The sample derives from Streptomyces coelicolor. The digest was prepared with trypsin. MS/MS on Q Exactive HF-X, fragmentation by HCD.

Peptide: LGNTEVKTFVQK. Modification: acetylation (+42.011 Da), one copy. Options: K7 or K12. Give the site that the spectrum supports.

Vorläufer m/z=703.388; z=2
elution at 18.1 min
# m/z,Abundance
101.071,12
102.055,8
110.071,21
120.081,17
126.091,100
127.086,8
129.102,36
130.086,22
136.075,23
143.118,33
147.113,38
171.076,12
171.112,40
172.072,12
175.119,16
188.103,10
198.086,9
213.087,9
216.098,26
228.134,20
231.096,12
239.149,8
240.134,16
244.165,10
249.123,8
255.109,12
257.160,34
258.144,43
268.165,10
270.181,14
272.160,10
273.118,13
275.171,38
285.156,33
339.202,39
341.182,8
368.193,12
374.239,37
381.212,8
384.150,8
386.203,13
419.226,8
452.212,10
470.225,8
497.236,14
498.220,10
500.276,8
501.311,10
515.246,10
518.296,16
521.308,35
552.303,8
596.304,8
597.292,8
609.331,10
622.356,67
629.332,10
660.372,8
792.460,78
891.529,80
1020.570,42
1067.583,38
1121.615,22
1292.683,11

Modification at K7 explains y1 at 147.113, y2 at 275.171 and y5 at 622.356; modification at K12 does not. Modification site K7, peptide LGNTEVK(+42.01)TFVQK.

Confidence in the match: almost certain, 99%
Peaks accounted for:
  147.113 y1
  275.171 y2
  374.239 y3
  521.308 y4
  622.356 y5
  792.460 y6
  891.529 y7
  1020.570 y8
  1121.615 y9
  1292.683 y11
  171.112 b2
  285.156 b3
  386.203 b4
  515.246 b5
  129.102 y1-H2O
  130.086 y1-NH3
  258.144 y2-NH3
  552.303 y9-H2O 2+
  609.331 y10-H2O 2+
  368.193 b4-H2O
  497.236 b5-H2O
  498.220 b5-NH3
  596.304 b6-H2O
  597.292 b6-NH3
  143.118 a2
  257.160 a3
  172.072 int. GN
  188.103 int. NT-CO
  198.086 int. NT-H2O
  213.087 int. TE-H2O
  216.098 int. NT
  228.134 int. VQ
  231.096 int. TE
  244.165 int. K(+42.01)T-CO
  249.123 int. TF
  255.109 int. GNT-H2O
  270.181 int. VK(+42.01)
  272.160 int. K(+42.01)T
  273.118 int. GNT
  419.226 int. K(+42.01)TF
  518.296 int. VK(+42.01)TF
  101.071 imm. Q
  102.055 imm. E
  120.081 imm. F
  126.091 imm. K(ac)-NH3